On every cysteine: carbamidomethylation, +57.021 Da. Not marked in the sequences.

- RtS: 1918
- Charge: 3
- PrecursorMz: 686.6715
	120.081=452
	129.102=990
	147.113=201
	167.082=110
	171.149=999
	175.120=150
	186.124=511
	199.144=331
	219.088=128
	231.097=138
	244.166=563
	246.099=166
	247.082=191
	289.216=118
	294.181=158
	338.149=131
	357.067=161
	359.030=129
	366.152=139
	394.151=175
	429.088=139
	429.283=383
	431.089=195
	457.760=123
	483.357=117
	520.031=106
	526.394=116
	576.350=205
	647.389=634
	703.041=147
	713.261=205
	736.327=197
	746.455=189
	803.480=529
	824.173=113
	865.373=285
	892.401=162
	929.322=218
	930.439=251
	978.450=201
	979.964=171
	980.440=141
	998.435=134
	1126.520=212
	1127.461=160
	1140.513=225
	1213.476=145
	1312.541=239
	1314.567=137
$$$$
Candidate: VVDEAHEMSEQGVAFGKPK [99%]
Modified residues: none
Elemental formula: C89H140N24O30S
Theoretical neutral mass: 2056.9888 Da
Mass error: +1.9 ppm
Bonds covered: 11 of 18
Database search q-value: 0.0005
Species: Legionella pneumophila
Observed mass: 2056.993 Da
Residues the ladder does not order: D3-S9, G16-K17
Peak identities: 120.081 is Imm-F, 129.102 is y1-H2O, 147.113 is y1, 171.149 is a2, 186.124 is int GK, 199.144 is b2, 244.166 is y2, 338.149 is int EAH, 429.283 is y4, 457.760 is y9-NH3^2, 576.350 is y5, 647.389 is y6, 746.455 is y7, 803.480 is y8, 930.439 is y17^2, 979.964 is y18^2, 998.435 is b9, 1127.461 is b10, 1312.541 is b12

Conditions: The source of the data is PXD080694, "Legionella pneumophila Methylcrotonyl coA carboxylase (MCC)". Organisms in this study: Legionella pneumophila subsp. pneumophila and Legionella pneumophila subsp. pneumophila str. Philadelphia 1. Conditions of this sample: strain: Philadelphia 1 (ATCC 33152); extract: StrepXT affinity purification, SDS-PAGE gel band. Protease used: trypsin. Measurements were performed with Orbitrap Exploris 240 as the instrument.